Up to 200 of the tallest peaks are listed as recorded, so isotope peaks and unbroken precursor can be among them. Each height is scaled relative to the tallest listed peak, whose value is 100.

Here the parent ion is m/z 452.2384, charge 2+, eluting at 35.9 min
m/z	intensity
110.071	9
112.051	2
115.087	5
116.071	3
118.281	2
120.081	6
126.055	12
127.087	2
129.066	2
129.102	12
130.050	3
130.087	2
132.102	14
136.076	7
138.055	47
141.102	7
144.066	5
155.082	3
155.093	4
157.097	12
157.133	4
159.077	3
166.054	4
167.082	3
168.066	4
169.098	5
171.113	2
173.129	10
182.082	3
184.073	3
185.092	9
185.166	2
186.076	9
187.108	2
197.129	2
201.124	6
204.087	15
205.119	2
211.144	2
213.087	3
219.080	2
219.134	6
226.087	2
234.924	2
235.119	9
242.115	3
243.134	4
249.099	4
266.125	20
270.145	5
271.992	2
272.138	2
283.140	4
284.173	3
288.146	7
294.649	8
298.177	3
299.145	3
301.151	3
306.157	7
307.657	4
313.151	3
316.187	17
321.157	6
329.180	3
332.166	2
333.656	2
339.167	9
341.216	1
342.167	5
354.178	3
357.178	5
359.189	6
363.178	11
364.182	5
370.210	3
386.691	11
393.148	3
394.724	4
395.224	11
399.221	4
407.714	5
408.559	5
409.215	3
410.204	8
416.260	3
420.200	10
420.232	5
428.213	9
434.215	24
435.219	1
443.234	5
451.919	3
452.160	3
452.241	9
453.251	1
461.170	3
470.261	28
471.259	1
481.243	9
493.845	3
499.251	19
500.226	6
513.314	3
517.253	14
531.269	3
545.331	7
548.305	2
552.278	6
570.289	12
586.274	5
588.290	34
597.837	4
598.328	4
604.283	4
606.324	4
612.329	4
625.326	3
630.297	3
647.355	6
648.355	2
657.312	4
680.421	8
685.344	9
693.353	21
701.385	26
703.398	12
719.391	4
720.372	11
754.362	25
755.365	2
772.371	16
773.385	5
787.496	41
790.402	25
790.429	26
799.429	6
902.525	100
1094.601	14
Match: APHQPGPSL
Confidence in the match: 99%
Modified residues: none; Chemical formula: C40H62N12O12; Calculated mass: 902.4610 Da; Error: +1.4 ppm; Explained intensity: 29%; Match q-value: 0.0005; Species: Homo sapiens; Measured neutral mass: 902.462 Da; Order taken from the database: A1-P2
Ions assigned: 132.102: y1 | 219.134: y2 | 316.187: y3 | 470.261: y5 | 169.098: b2 | 306.157: b3 | 434.215: b4 | 531.269: b5 | 588.290: b6 | 294.649: b6^2+ | 685.344: b7 | 772.371: b8 | 386.691: b8^2+ | 201.124: y2-H2O | 298.177: y3-H2O | 359.189: y7-H2O^2+ | 407.714: y8-H2O^2+ | 288.146: b3-H2O | 754.362: b8-H2O | 141.102: a2 | 443.234: precursor-H2O^2+ | 452.241: precursor^2+ | 242.115: int. GPS | 283.140: int. QPG | 339.167: int. PGPS | 363.178: int. PHQ | 420.200: int. HQPG | 517.253: int. PHQPG | 110.071: H immonium | 364.182: int. PHQ iso1 | 435.219: b4 iso1 | 471.259: y5 iso1 | 755.365: b8-H2O iso1

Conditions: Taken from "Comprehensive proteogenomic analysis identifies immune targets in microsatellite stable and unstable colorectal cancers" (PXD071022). Sample species: Homo sapiens. Sample details: material: primary tumor tissue (colon); clinical group: colorectal adenocarcinoma; extract: HLA class I peptides (W6/32 immunoprecipitation). Proteolytic digestion was not part of the sample preparation. Instrument | Orbitrap Ascend.